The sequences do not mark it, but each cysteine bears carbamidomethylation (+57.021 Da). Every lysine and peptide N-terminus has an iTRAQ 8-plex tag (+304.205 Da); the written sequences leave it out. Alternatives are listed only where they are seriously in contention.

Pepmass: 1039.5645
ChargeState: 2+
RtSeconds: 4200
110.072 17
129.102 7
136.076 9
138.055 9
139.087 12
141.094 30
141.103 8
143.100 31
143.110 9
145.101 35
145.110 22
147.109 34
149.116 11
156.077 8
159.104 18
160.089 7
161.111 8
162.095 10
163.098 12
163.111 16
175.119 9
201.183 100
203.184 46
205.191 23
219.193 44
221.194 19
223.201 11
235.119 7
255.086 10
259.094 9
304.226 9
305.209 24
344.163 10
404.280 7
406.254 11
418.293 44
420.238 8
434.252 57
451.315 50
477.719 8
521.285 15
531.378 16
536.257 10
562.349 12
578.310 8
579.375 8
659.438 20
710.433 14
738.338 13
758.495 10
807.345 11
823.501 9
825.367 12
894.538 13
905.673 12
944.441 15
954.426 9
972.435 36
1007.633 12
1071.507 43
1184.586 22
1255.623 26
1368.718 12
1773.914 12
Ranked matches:
  ESGCSFVLALMQK	0.99
Modified residues: only the fixed ones | Elemental formula: C77[13C]14H152N22[15N]2O26S2 | Backbone bonds with an ion: 12 of 12 | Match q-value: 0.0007 | Species: Homo sapiens | Measured neutral mass: 2077.114 Da | Residues the ladder does not order: none
Peak labels: 434.252 = b1, 451.315 = y1, 1071.507 = b7, 972.435 = b6, 1255.623 = b9, 1184.586 = b8, 521.285 = b2, 944.441 = a6, 738.338 = b4, 894.538 = y5, 562.349 = y2-NH3, 1368.718 = b10, 825.367 = b5, 1007.633 = y6, 406.254 = a1, 807.345 = b5-H2O, 823.501 = y4, 954.426 = b6-H2O, 578.310 = b3, 579.375 = y2

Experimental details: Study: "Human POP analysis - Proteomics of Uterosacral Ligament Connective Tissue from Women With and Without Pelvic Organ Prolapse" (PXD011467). Source organism: Homo sapiens. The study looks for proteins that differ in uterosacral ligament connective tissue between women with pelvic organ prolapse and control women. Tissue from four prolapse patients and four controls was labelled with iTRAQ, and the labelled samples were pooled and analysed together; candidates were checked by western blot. Conditions of this sample: material: uterosacral ligament connective tissue. The protein sample was treated with trypsin for digestion. The instrument was Q Exactive.